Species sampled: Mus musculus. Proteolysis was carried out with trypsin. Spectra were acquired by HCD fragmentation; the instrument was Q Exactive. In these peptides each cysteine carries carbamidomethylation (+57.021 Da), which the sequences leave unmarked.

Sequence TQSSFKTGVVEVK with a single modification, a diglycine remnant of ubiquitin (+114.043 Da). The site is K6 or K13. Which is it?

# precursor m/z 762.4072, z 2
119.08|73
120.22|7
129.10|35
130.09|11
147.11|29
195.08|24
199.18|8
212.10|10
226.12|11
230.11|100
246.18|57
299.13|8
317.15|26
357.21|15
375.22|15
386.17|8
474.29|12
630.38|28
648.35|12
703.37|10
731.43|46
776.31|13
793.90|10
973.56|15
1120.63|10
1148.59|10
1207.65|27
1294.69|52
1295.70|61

The modification is on K6: TQSSFK(gg)TGVVEVK. Modification at K6 explains y1 at 147.11, y2 at 246.18 and y7 at 731.43; modification at K13 does not.

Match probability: 0.99
Fragment matches:
ion	m/z
y1-H2O	129.10
y1-NH3	130.09
y1	147.11
b2-H2O	212.10
b2	230.11
y2	246.18
b3-H2O	299.13
b3	317.15
y3-H2O	357.21
y3	375.22
b4-H2O	386.17
y4	474.29
y6	630.38
y12-NH3++	703.37
y7	731.43
y8	973.56
y9	1120.63
y10	1207.65
y11	1294.69
y11 13C	1295.70